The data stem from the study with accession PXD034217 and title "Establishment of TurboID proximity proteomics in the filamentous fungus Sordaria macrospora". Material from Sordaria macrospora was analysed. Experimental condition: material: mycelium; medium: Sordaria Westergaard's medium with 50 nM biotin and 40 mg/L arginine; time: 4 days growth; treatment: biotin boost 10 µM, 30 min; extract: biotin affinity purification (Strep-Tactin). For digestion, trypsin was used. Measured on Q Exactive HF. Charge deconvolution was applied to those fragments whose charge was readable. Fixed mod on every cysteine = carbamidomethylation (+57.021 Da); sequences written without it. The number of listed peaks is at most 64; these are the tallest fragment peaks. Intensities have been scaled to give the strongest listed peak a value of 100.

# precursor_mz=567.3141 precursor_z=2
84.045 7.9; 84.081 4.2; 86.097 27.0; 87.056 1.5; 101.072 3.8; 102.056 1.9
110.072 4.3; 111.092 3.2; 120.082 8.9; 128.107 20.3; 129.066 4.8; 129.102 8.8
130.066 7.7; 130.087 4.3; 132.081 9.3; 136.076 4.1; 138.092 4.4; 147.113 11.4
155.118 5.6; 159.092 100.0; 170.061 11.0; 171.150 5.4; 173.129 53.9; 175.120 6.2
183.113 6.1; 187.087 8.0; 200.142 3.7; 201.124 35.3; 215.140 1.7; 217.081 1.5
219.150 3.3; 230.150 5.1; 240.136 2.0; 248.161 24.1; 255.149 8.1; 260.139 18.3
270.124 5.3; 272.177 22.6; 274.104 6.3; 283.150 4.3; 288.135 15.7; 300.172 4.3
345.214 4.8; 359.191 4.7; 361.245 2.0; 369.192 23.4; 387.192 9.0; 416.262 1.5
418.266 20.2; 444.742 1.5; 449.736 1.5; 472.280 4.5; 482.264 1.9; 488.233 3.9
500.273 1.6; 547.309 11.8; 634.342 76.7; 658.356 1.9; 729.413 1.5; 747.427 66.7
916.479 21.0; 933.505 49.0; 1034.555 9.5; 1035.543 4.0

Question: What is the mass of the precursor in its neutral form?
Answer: The m/z less the proton mass (1.00728), all multiplied by 2, is 1132.614 Da.

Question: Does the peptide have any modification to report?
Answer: No.

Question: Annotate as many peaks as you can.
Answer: [(147.113, "y1 +K"), (248.161, "y2 +T"), (361.245, "y3 +I"), (418.266, "y4 +G"), (547.309, "y5 +E"), (634.342, "y6 +S"), (747.427, "y7 +L"), (933.505, "y8 +W"), (1034.555, "y9 +T"), (201.124, "b2 +VT"), (129.102, "y1-18"), (130.087, "y1-17"), (230.150, "y2-18"), (729.413, "y7-18"), (916.479, "y8-17"), (183.113, "b2-18"), (369.192, "b3-18"), (173.129, "a2"), (215.140, "int IT"), (217.081, "int SE"), (260.139, "int TW-28"), (270.124, "int TW-18"), (272.177, "int WL-28"), (274.104, "int SEG"), (288.135, "int TW"), (300.172, "int WL"), (84.045, "imm E-18"), (84.081, "imm K-17"), (86.097, "imm L/I"), (102.056, "imm E"), (159.092, "imm W")]

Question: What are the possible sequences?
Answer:
  VTWLSEGITK, 99%

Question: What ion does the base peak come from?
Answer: Assignment for m/z 159.092: imm W, i.e. the immonium ion of tryptophan.

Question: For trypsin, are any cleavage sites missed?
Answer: Count: 0.